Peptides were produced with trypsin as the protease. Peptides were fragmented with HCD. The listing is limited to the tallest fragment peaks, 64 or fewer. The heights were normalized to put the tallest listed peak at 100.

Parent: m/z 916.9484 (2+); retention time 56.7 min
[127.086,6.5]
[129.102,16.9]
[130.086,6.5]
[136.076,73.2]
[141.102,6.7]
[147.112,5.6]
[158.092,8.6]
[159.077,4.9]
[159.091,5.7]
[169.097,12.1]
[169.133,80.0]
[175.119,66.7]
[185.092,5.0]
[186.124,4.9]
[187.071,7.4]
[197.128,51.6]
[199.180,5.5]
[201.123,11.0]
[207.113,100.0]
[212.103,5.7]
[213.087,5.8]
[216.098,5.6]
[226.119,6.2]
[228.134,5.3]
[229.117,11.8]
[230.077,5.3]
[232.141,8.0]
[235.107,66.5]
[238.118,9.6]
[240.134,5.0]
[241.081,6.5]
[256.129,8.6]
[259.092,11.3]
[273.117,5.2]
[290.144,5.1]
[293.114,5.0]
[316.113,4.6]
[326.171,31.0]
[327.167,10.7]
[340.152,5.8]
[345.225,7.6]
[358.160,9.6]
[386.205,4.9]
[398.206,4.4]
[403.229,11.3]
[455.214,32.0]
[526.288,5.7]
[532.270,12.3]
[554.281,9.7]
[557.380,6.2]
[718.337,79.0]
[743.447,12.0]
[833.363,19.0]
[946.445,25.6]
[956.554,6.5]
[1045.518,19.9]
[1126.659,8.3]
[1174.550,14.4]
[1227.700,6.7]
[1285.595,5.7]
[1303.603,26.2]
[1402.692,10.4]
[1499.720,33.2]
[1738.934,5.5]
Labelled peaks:
136.076: Imm-Y
158.092: y1-17
169.133: internal VP-28
175.119: y1
197.128: internal VP
201.123: internal VE-28
207.113: a2
229.117: internal VE
235.107: b2
241.081: internal EE-18
259.092: internal EE
273.117: y2-17
290.144: y2
316.113: internal GEE
326.171: internal PVE
340.152: internal VEE-18
358.160: internal VEE
386.205: y3-17
403.229: y3
455.214: internal PVEE
532.270: y4
554.281: internal PVEEV
718.337: y6
833.363: y7
946.445: y8
1045.518: y9
1174.550: y10
1285.595: y11-18
1303.603: y11
1499.720: y13
Peptide: AYVPVEEVLDGEEIDR [near certain, 99%]
Modified residues: none; Chemical formula: C80H125N19O30; Backbone bonds with an ion: 12 of 15; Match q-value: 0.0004; Stretches of unproven order: A1-Y2, P4-V5, G11-E12
Probably co-isolated: ADNDQAPSAAAPASQQTGLNVGELVIGR (3+), giving b2 187.071, y2 232.141, y3 345.225, y5 557.380, y9 956.554, y11 1126.659, y12 1227.700, y17 1738.934